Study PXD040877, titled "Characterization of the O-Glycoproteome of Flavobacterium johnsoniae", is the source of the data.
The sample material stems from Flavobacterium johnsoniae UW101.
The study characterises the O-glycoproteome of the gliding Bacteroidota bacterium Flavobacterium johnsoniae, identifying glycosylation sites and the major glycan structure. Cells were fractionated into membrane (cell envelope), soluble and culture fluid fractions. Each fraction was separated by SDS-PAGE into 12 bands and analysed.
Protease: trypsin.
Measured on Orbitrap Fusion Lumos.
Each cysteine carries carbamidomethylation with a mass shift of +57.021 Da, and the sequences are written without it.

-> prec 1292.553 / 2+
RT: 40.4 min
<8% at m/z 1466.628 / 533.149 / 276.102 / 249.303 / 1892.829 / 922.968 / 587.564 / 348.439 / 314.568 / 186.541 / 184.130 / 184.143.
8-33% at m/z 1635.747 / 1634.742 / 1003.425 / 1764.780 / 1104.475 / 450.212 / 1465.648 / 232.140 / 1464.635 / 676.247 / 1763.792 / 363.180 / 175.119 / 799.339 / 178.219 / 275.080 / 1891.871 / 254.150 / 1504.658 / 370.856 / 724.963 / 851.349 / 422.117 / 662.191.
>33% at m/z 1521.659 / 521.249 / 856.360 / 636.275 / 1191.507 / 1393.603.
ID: GTICNM[Oxidation]GAEIGATTSTFGYDASMGR (confidence 0.99)
Mods: oxidation on M6; Explained intensity: 79%; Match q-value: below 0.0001; Protein's organism: Flavobacterium johnsoniae; Observed mass: 2583.091 Da; Order not fixed by the main ion series: G1-A8
Interpreted peaks: 1521.659 (y15), 521.249 (y5), 856.360 (y8), 636.275 (y6), 1191.507 (b12), 1393.603 (b14), 1635.747 (y16 iso1), 1634.742 (y16), 1003.425 (y9), 1104.475 (y10), 450.212 (y4), 1465.648 (y14 iso1), 232.140 (y2), 1464.635 (y14), 676.247 (b6-NH3), 1763.792 (y17), 363.180 (y3), 175.119 (y1), 799.339 (y7), 275.080 (int. CN), 254.150 (b3-H2O), 422.117 (int. CNM[Oxidation]), 276.102 (int. M[Oxidation]GA)